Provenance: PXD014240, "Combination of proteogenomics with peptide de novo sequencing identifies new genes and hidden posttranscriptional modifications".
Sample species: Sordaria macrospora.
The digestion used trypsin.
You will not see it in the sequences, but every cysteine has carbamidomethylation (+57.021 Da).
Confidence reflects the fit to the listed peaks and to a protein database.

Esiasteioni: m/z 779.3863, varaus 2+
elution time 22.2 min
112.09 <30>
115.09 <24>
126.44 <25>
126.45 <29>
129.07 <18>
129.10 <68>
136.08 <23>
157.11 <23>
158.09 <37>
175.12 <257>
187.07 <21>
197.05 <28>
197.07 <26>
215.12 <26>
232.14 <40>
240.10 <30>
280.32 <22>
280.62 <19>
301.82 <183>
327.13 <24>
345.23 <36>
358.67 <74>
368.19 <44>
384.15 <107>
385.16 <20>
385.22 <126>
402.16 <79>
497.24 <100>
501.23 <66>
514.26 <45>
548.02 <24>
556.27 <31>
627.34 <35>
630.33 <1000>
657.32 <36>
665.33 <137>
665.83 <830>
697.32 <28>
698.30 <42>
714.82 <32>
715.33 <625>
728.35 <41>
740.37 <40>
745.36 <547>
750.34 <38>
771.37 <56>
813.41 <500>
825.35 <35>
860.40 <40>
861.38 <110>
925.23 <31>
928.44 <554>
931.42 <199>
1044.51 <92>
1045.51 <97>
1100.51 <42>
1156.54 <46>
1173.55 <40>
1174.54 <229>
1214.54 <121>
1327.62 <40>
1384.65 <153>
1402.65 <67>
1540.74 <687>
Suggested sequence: LDRELADDGNNLGR
Reliability: very strong, 99%
Runners-up: nothing close
Modifications: none
Bond coverage: 10 of 13
Source protein: Pantoate--beta-alanine ligase (SMACR_03747, A0A8S8ZKS7)
Position in protein: 194-207
Measured neutral mass: 1556.758 Da
Stretches of unproven order: L1-D2, G9-N11
Peaks accounted for:
imm R-NH3: 112.09
y1-H2O: 157.11
y1-NH3: 158.09
y1: 175.12
int(AD): 187.07
y2-NH3: 215.12
y2: 232.14
y3: 345.23
b3-NH3: 368.19
b3: 385.22
b4-NH3: 497.24
b4: 514.26
b5: 627.34
y6: 630.33
y12^2: 665.33
y7: 745.36
b7: 813.41
y8: 860.40
b8: 928.44
y9: 931.42
y10: 1044.51
y10 13C: 1045.51
y11: 1173.55